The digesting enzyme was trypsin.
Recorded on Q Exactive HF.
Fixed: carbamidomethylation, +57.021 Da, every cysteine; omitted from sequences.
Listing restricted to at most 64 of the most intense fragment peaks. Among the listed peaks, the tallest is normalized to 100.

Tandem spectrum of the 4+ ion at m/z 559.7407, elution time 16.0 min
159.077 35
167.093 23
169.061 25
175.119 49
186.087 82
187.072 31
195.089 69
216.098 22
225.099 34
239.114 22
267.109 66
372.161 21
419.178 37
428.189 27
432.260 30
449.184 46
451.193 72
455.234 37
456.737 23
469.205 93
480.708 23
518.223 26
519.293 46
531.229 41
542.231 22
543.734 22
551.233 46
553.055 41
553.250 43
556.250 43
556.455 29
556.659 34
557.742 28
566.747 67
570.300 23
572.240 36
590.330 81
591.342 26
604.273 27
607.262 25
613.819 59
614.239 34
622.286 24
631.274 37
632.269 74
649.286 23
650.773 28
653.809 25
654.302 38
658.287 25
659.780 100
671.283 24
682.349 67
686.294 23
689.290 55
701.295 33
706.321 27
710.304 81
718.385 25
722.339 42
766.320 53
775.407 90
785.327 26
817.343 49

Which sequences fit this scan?
HETTYGQTGEATGHGHSGHGQS
Assignment confidence: near certain, 99%

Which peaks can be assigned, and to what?
428.189 = y4, 572.240 = y6, 766.320 = y8, 480.708 = y10²⁺, 531.229 = y11²⁺, 566.747 = y12²⁺, 631.274 = y13²⁺, 659.780 = y14²⁺, 710.304 = y15²⁺, 267.109 = b2, 469.205 = b4, 632.269 = b5, 689.290 = b6, 817.343 = b7, 216.098 = y2-H2O, 557.742 = y12-H2O²⁺, 650.773 = y14-H2O²⁺, 701.295 = y15-H2O²⁺, 451.193 = b4-H2O, 671.283 = b6-H2O, 543.734 = b10-H2O²⁺, 658.287 = b13-H2O²⁺, 239.114 = a2, 604.273 = a5, 159.077 = internal TG, 167.093 = internal GH-CO, 169.061 = internal GE-H2O, 186.087 = internal GQ, 187.072 = internal GE, 195.089 = internal GH, 225.099 = internal HS, 419.178 = internal HGHS